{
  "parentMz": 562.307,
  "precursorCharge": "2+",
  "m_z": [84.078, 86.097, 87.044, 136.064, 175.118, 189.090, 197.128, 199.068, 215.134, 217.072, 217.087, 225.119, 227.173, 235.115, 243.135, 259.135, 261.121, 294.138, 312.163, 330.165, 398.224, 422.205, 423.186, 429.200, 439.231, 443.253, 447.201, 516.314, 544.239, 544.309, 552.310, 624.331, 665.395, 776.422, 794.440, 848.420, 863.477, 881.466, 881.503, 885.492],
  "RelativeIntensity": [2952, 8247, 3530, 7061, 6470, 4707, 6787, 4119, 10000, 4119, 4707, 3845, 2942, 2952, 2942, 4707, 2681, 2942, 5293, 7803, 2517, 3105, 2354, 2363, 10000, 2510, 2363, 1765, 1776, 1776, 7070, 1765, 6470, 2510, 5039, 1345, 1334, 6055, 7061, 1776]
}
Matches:
#1 ELSELIYTR [secure]
PTMs: none | Theoretical neutral mass: 1122.5921 Da | Intensity explained: 46% | Bonds covered: 6 of 8 | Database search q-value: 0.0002 | Protein match: Methionine--tRNA ligase (metG, A6TBK7) | Neutral mass: 1122.599 Da | Order taken from the database: E1-L2, Y7-T8
Fragment assignments: 86.10 -> L/I immonium; 175.12 -> y1; 225.12 -> b2-H2O; 227.17 -> int(LI); 243.14 -> b2; 259.14 -> y2-NH3; 330.17 -> b3; 422.21 -> y3-NH3; 439.23 -> y3; 552.31 -> y4; 665.40 -> y5; 776.42 -> y6-H2O; 794.44 -> y6; 863.48 -> y7-H2O; 881.47 -> y7

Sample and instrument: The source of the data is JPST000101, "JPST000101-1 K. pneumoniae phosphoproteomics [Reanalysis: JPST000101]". Sample: Klebsiella pneumoniae. Sample conditions: extract: phosphopeptide enrichment. Digestion of the proteins employed trypsin. Data were collected on TripleTOF 5600.